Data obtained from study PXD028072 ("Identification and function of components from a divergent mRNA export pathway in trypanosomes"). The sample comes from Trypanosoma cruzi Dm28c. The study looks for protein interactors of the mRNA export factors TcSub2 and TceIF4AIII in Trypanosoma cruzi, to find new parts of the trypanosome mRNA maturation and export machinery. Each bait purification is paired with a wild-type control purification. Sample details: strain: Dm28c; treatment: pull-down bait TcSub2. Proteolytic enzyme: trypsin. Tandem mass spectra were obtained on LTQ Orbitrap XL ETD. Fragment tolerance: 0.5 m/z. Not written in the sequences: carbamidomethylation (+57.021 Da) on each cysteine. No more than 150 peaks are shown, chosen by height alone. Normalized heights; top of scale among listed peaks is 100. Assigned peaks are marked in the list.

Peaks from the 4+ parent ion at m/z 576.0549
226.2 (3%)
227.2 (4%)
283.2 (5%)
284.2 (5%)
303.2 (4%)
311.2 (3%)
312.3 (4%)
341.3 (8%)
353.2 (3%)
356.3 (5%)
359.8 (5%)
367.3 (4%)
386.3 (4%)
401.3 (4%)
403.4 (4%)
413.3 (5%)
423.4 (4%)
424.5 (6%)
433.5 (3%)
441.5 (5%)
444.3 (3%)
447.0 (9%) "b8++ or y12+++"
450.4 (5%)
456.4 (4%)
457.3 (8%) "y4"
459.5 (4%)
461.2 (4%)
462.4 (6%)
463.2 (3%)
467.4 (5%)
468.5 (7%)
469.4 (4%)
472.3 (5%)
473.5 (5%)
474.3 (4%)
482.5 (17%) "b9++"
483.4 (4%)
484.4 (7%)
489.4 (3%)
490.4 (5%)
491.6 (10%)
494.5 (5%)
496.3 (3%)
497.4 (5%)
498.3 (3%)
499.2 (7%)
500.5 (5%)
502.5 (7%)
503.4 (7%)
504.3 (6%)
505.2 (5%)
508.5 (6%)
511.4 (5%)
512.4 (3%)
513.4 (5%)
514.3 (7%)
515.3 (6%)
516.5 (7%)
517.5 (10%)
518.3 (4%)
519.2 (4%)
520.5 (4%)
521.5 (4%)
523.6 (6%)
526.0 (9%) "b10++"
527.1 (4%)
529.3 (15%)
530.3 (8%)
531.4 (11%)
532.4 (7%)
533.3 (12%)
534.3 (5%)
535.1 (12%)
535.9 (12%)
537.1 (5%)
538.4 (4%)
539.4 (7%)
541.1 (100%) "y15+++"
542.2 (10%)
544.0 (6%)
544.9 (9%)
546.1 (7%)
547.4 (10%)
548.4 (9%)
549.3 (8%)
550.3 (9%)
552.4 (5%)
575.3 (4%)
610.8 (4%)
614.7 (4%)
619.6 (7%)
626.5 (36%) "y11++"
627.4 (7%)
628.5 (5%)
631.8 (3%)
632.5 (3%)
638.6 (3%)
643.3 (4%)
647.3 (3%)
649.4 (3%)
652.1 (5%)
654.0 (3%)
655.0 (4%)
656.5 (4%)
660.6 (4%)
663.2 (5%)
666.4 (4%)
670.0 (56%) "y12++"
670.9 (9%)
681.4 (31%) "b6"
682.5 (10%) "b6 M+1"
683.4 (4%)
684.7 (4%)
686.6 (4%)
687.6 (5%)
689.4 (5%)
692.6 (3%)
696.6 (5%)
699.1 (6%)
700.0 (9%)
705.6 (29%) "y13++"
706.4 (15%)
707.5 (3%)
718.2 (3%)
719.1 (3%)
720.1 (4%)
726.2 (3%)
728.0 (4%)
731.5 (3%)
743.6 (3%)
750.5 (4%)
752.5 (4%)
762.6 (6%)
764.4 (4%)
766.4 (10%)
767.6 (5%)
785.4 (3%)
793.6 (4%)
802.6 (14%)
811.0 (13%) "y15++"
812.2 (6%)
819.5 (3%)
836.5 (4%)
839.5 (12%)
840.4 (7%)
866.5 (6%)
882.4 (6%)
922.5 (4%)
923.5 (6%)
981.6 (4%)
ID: KPLQVDPNASIGNFTFDRGPK
Est. probability: 0.99
Molecular formula: C103H161N29O31
Precursor error: -0.4 ppm
Intensity explained: 29%
Protein's organism: Trypanosoma cruzi